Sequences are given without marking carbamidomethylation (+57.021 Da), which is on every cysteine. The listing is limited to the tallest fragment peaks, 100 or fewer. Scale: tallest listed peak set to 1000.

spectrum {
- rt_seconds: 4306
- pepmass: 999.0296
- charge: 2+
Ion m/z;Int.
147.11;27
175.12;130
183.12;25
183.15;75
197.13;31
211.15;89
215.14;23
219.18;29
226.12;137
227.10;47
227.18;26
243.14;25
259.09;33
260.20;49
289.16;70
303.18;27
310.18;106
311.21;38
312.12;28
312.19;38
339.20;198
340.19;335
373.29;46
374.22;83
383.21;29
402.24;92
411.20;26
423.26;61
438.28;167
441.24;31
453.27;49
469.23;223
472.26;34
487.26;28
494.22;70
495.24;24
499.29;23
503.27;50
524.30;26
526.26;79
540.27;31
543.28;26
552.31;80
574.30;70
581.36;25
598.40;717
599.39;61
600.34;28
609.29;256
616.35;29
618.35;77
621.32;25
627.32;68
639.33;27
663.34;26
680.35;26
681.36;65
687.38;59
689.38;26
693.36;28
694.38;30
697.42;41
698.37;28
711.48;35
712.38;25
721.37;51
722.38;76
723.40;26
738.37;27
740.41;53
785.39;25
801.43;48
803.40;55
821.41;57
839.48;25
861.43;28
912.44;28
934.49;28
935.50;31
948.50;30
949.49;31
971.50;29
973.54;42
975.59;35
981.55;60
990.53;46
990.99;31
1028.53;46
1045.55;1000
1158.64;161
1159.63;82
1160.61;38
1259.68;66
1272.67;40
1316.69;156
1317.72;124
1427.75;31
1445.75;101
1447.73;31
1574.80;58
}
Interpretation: [+27.9949]-IAPLEEGTLPFNLAEAQR, probable
PTMs: formylation on the N-terminus
Intensity explained: 45%
Measured neutral mass: 1996.045 Da
Order taken from the database: I1-P3
Fragment matches: 1045.55 -> y9; 340.19 -> int. PLE; 469.23 -> int. PLEE; 1158.64 -> y10; 1316.69 -> y12; 175.12 -> y1; 310.18 -> b3; 1445.75 -> y13; 374.22 -> y3; 552.31 -> b5; 526.26 -> int. PLEEG; 574.30 -> y5; 1259.68 -> y11; 681.36 -> b6; 423.26 -> b4; 687.38 -> y6; 1574.80 -> y14; 821.41 -> b8-H2O; 503.27 -> y4; 801.43 -> y7; 990.53 -> parent-NH3++; 1028.53 -> y9-NH3; 312.19 -> int. TLP; 472.26 -> int. LPFN; 1427.75 -> y13-H2O; 935.50 -> b9-H2O isotope; 948.50 -> y8; 934.49 -> b9-H2O; 738.37 -> b7; 303.18 -> y2; 663.34 -> b6-H2O

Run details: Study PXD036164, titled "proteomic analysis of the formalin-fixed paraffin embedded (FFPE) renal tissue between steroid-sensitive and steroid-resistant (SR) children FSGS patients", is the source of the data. In terms of species, the sample is from Homo sapiens. Enzyme: trypsin. The fragmentation method was HCD, and the measurements were made on Q Exactive HF.